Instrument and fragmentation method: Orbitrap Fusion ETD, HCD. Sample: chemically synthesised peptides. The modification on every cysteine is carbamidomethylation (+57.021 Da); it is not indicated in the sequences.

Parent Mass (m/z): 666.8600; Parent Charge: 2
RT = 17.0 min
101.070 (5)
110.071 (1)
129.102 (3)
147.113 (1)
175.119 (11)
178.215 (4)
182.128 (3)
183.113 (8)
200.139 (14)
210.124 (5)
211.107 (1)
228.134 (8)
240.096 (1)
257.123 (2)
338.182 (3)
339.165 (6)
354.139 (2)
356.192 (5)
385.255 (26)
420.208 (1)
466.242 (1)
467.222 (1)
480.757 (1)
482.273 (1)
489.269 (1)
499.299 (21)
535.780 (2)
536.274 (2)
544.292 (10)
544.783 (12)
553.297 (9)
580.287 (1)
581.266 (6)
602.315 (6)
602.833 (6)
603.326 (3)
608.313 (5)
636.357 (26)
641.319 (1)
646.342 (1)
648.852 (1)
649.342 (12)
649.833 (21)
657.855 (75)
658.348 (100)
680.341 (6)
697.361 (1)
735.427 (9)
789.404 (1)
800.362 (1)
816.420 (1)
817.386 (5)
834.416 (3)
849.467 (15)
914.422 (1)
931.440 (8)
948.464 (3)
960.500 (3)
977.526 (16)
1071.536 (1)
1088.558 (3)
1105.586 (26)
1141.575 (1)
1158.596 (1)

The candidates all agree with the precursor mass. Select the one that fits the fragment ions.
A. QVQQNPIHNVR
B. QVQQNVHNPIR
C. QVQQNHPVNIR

Candidate B. b and y ions matched: 11 for A, 17 for B and 13 for C.

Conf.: secure, 99%
Identified fragments: 658.348 (precursor-NH3^2) | 657.855 (precursor-H2O^2) | 385.255 (y3) | 1105.586 (y9) | 636.357 (y5) | 499.299 (y4) | 977.526 (y8) | 849.467 (y7) | 200.139 (a2) | 544.783 (y9-NH3^2) | 175.119 (y1) | 553.297 (y9^2) | 735.427 (y6) | 228.134 (b2) | 931.440 (b8-NH3) | 680.341 (b6-NH3) | 339.165 (b3-NH3) | 602.833 (y10^2) | 581.266 (b5-NH3) | 210.124 (b2-H2O) | 101.070 (a1) | 356.192 (b3) | 1088.558 (y9-NH3) | 338.182 (b3-H2O) | 948.464 (b8) | 834.416 (b7) | 960.500 (y8-NH3) | 603.326 (y10^2+i) | 257.123 (internal-QQ) | 489.269 (y8^2) | 1141.575 (b10-NH3) | 467.222 (b4-NH3) | 1158.596 (b10) | 466.242 (b4-H2O) | 110.071 (immonium H) | 211.107 (b2-NH3) | 482.273 (y4-NH3) | 580.287 (b5-H2O) | 697.361 (b6) | 480.757 (y8-NH3^2)